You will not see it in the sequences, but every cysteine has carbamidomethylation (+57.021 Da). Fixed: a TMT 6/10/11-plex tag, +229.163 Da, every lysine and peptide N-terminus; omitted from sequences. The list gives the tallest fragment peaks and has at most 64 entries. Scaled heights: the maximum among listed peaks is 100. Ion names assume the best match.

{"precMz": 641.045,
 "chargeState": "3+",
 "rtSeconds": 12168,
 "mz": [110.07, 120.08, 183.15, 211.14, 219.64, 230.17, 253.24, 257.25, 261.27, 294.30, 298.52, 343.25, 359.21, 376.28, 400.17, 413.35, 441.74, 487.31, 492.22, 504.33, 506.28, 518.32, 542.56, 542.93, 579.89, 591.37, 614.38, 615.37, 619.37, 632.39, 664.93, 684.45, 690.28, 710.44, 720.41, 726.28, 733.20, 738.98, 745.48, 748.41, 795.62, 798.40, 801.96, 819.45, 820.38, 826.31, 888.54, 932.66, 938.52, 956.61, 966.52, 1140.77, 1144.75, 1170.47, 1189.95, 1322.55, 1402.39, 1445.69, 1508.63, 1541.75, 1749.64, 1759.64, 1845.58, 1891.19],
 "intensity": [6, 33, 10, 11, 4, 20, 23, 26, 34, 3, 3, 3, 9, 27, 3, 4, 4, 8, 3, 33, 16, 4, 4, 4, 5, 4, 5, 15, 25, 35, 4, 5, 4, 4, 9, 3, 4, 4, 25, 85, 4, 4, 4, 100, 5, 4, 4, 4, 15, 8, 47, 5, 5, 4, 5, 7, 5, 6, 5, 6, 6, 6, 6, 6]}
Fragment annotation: 376.28 [y1 +K] | 504.33 [y2 +Q] | 632.39 [y3 +Q] | 745.48 [y4 +L] | 359.21 [b1 +E] | 506.28 [b2 +F] | 619.37 [b3 +L] | 748.41 [b4 +E] | 819.45 [b5 +A] | 966.52 [b6 +F] | 487.31 [y2-NH3] | 614.38 [y3-H2O] | 615.37 [y3-NH3] | 591.37 [a3] | 720.41 [a4] | 938.52 [a6] | 183.15 [internal PL-CO] | 211.14 [internal PL] | 120.08 [F immonium] | 230.17 [whole tag]
Candidate: EFLEAFPLLQQK (99%)
PTMs: only the fixed ones
Molecular formula: C86[13C]8H147N17[15N]2O23
Theoretical neutral mass: 1920.1126 Da
Explained intensity: 66%
Bond coverage: 10 of 11
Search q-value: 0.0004
Protein match: phenylalanine 4-monooxygenase (MGAL_10B034355, A0A8B6G0G5)
Residues: 177-188
Precursor neutral mass: 1920.113 Da
Order not shown by the fragments: P7-L8

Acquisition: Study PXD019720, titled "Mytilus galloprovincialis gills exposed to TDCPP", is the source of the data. The origin of the sample is Mytilus galloprovincialis. Proteins were proteolysed with trypsin. Mass spectrometer: LTQ Orbitrap Elite.